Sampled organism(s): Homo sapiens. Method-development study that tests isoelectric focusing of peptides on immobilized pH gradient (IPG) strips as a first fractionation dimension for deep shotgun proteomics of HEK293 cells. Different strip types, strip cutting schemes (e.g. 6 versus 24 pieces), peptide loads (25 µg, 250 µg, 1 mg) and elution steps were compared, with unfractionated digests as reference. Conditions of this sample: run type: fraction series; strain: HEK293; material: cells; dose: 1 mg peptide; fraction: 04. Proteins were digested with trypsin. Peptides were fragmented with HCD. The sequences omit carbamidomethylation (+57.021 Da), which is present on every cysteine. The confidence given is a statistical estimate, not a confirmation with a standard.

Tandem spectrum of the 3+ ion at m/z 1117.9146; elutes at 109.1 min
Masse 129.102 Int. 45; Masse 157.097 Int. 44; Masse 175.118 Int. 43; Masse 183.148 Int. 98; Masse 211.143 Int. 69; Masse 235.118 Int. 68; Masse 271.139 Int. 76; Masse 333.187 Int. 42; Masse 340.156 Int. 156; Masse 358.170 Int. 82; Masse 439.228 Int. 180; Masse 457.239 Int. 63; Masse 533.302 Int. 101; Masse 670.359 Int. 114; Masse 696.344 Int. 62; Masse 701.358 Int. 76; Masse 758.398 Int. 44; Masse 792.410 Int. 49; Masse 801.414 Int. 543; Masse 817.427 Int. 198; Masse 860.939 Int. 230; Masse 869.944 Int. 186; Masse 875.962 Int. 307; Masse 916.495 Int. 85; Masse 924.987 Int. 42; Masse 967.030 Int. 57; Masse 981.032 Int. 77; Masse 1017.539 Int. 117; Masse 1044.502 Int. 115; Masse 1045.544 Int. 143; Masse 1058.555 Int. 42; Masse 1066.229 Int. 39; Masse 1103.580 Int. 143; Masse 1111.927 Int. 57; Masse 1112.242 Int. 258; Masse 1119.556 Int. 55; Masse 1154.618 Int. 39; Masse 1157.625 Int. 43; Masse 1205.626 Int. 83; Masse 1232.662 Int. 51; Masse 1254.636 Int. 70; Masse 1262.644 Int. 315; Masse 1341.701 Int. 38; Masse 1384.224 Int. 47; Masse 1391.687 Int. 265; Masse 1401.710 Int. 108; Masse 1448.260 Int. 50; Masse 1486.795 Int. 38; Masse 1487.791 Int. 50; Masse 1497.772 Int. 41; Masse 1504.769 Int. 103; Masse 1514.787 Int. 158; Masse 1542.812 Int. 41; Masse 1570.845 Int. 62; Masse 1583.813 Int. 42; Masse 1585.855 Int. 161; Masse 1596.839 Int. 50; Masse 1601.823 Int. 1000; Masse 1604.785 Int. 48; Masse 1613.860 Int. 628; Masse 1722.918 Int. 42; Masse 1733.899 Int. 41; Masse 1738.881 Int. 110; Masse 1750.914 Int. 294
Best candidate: (carb)-LNSVQSSERPLFLVHPIEGSTTVFHSLASR
How sure: very high, 99%
Next best: nothing close
Chemical formula: C148H235N43O46; Calculated monoisotopic mass: 3350.7371 Da; Explained intensity: 91%; Backbone bonds with an ion: 23 of 29; Taxon: Homo sapiens; Precursor neutral mass: 3350.722 Da
Assignments:
Masse 129.102 Int. 45 "a1"; Masse 157.097 Int. 44 "b1"; Masse 175.118 Int. 43 "y1"; Masse 183.148 Int. 98 "int(PL-CO)"; Masse 211.143 Int. 69 "int(PL)"; Masse 235.118 Int. 68 "int(HP)"; Masse 271.139 Int. 76 "b2"; Masse 333.187 Int. 42 "y3"; Masse 340.156 Int. 156 "b3-H2O"; Masse 358.170 Int. 82 "b3"; Masse 439.228 Int. 180 "b4-H2O"; Masse 457.239 Int. 63 "b4"; Masse 533.302 Int. 101 "y5"; Masse 670.359 Int. 114 "y6"; Masse 696.344 Int. 62 "y13^2"; Masse 701.358 Int. 76 "b12^2"; Masse 758.398 Int. 44 "unknown"; Masse 792.410 Int. 49 "y15-H2O^2"; Masse 801.414 Int. 543 "y15^2"; Masse 817.427 Int. 198 "y7"; Masse 860.939 Int. 230 "y16-H2O^2"; Masse 869.944 Int. 186 "y16^2"; Masse 875.962 Int. 307 "b15^2"; Masse 916.495 Int. 85 "y8"; Masse 924.987 Int. 42 "unknown"; Masse 967.030 Int. 57 "unknown"; Masse 981.032 Int. 77 "b17^2"; Masse 1017.539 Int. 117 "y9"; Masse 1044.502 Int. 115 "b9"; Masse 1045.544 Int. 143 "b18^2"; Masse 1058.555 Int. 42 "unknown"; Masse 1066.229 Int. 39 "unknown"; Masse 1103.580 Int. 143 "unknown"; Masse 1111.927 Int. 57 "unknown"; Masse 1112.242 Int. 258 "precursor-NH3^3"; Masse 1119.556 Int. 55 "unknown"; Masse 1154.618 Int. 39 "y21^2"; Masse 1157.625 Int. 43 "unknown"; Masse 1205.626 Int. 83 "y11"; Masse 1232.662 Int. 51 "y22^2"; Masse 1254.636 Int. 70 "b11"; Masse 1262.644 Int. 315 "y12"; Masse 1341.701 Int. 38 "b24^2"; Masse 1384.224 Int. 47 "y25^2"; Masse 1391.687 Int. 265 "y13"; Masse 1401.710 Int. 108 "b12"; Masse 1448.260 Int. 50 "y26^2"; Masse 1486.795 Int. 38 "a13"; Masse 1487.791 Int. 50 "a13 M+1"; Masse 1497.772 Int. 41 "unknown"; Masse 1504.769 Int. 103 "y14"; Masse 1514.787 Int. 158 "b13"; Masse 1542.812 Int. 41 "unknown"; Masse 1570.845 Int. 62 "unknown"; Masse 1583.813 Int. 42 "y15-H2O"; Masse 1585.855 Int. 161 "a14"; Masse 1596.839 Int. 50 "b14-NH3"; Masse 1601.823 Int. 1000 "y15"; Masse 1604.785 Int. 48 "unknown"; Masse 1613.860 Int. 628 "b14"; Masse 1722.918 Int. 42 "a15"; Masse 1733.899 Int. 41 "b15-NH3"; Masse 1738.881 Int. 110 "y16"; Masse 1750.914 Int. 294 "b15"